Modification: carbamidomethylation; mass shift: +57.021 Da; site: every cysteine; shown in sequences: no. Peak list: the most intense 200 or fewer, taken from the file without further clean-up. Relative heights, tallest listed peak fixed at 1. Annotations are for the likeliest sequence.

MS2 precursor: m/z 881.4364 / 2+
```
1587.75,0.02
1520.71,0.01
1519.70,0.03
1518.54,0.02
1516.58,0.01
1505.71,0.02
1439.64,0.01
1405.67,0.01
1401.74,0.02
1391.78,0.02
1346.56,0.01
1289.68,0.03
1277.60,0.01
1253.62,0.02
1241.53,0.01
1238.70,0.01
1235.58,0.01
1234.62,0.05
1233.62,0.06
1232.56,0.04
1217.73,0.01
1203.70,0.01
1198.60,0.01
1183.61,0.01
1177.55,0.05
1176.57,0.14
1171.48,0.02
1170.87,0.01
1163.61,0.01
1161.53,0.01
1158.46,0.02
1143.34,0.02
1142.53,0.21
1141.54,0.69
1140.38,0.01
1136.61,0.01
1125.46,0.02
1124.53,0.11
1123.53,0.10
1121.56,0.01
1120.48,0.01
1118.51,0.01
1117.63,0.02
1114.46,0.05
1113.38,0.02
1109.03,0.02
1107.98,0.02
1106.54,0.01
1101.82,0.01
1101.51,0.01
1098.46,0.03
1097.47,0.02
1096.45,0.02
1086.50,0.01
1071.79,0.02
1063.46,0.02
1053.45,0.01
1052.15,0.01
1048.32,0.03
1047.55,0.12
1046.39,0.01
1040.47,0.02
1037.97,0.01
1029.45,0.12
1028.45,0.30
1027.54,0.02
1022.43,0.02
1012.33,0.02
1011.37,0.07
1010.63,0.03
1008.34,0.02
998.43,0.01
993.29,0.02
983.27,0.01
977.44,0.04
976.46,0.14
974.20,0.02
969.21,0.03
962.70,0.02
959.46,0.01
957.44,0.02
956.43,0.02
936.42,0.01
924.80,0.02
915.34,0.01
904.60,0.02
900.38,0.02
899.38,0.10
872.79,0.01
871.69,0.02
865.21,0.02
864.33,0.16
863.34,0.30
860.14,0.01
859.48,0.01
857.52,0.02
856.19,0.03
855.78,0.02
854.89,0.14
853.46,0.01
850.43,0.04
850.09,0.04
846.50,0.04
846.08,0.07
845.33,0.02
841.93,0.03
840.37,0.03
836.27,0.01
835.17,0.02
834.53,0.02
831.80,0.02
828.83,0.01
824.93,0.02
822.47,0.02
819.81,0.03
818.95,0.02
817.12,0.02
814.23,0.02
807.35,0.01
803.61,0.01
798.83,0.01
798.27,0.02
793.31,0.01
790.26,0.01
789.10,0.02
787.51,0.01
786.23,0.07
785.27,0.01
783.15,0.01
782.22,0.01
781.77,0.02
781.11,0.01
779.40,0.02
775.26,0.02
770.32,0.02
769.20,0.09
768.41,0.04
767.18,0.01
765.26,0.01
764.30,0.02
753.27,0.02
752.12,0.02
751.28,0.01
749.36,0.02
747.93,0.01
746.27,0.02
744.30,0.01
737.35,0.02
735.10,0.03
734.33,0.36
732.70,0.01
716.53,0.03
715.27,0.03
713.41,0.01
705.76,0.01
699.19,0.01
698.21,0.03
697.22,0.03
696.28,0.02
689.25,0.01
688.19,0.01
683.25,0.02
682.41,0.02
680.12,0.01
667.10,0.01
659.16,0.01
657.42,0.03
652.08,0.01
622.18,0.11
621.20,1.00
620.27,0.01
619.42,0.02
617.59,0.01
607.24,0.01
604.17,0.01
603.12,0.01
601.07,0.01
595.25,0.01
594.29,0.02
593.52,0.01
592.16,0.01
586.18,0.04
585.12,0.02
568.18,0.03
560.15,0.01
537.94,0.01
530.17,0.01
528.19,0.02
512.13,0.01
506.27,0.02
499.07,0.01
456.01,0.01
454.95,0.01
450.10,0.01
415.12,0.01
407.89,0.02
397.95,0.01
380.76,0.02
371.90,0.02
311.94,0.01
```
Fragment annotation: y4-18 (506.27), b6-18 (568.18), b6 (586.18), y5 (621.20), y5 iso1 (622.18), b7-18 (697.22), b7-17 (698.21), b7-17 iso1 (699.19), b7 (715.27), y6 (734.33), b8-18 (768.41), b8-17 (769.20), b8-17 iso1 (770.32), b8 (786.23), y7 (863.34), y7 iso1 (864.33), b9 (899.38), b9 iso1 (900.38), y8 (976.46), y8 iso1 (977.44), b10-17 (1011.37), b10-17 iso1 (1012.33), b10 (1028.45), y9 (1047.55), b11-18 (1123.53), b11-17 (1124.53), b11-17 iso1 (1125.46), b11 (1141.54), b11 iso1 (1142.53), y10 (1176.57), y10 iso1 (1177.55), y11 (1289.68), y13 (1505.71)
Call: NAADTLEALEIPYDAR
Match confidence: 99%
Modifications: none | Calculated monoisotopic mass: 1760.8581 Da | Precursor error: +0.1 ppm | Matched intensity: 59% | Cleavages seen: 8 of 15 | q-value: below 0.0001 | Stretches of unproven order: N1-A3, D4-T5, P12-R16

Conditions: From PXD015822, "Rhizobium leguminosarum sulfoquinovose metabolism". The sample analysed here came from Rhizobium cf. leguminosarum. Sample details: material: whole cell lysate; treatment: sulfoquinovose. The proteins were cleaved with trypsin. Acquired on LTQ Orbitrap Elite with CID. Fragment tolerance: 0.5 m/z.